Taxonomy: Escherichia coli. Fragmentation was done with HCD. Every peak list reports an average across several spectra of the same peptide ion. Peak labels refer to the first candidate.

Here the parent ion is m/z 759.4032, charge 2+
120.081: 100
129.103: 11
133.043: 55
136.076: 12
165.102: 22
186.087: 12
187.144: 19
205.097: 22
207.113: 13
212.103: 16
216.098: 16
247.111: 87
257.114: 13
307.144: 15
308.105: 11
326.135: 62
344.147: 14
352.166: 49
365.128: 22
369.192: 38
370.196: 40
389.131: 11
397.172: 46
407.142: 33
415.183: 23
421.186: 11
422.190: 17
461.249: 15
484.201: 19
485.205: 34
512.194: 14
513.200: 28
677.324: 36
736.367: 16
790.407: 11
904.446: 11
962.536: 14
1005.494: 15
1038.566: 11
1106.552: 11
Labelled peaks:
ion	m/z
y8	736.367
y10 +LL	962.536
b2 +GQ	186.087
y1-H2O	129.103
b10-NH3	1038.566
Proposed sequence: GQQEILLAMATGTGK
Confidence in the match: toss-up